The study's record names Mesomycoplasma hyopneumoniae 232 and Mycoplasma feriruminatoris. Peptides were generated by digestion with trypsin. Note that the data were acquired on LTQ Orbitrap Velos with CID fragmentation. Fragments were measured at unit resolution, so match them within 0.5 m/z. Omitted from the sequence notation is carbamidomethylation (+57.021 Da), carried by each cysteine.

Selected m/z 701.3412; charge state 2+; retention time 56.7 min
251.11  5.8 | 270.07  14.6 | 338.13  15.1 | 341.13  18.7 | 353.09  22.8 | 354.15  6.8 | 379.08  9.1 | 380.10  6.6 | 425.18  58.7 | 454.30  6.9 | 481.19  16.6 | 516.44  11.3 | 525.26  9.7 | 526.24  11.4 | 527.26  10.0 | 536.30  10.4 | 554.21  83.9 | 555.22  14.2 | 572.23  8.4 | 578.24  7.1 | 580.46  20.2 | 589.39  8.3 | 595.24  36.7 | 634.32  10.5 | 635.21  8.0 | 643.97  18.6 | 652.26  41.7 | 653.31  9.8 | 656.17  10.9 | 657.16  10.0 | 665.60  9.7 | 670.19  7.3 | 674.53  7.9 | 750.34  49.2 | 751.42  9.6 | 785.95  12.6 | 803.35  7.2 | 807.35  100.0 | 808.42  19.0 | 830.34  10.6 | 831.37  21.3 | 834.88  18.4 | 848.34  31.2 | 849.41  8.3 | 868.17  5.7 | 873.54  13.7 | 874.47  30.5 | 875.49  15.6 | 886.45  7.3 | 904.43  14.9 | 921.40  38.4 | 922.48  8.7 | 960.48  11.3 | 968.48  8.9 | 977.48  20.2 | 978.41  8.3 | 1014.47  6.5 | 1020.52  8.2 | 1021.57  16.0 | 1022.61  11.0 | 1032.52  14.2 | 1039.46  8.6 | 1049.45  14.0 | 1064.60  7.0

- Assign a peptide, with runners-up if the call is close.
  #1 [-17.0265]-QLQQNGPVESYR	0.99

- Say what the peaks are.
  807.35 → y7
554.21 → y4
425.18 → y3
750.34 → y6
652.26 → b6
921.40 → y8
595.24 → b5
848.34 → b8
353.09 → b3
831.37 → b8-NH3
977.48 → b9
808.42 → y7+i
481.19 → b4
338.13 → y2
555.22 → y4+i
1049.45 → y9
960.48 → b9-NH3
830.34 → b8-H2O
634.32 → b6-H2O
653.31 → y5
525.26 → y9²⁺
751.42 → y6+i
922.48 → y8+i
849.41 → b8+i
978.41 → b9+i
589.39 → y10²⁺
578.24 → b5-NH3
1064.60 → b10
354.15 → b3+i

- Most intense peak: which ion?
  That's y7 at m/z 807.35, in other words the last 7 residues (GPVESYR), charge 1+.

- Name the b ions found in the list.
  b3, b4, b5, b6, b8, b9 and b10.

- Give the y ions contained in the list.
  y2, y3, y4, y5, y6, y7, y8, y9 and y10.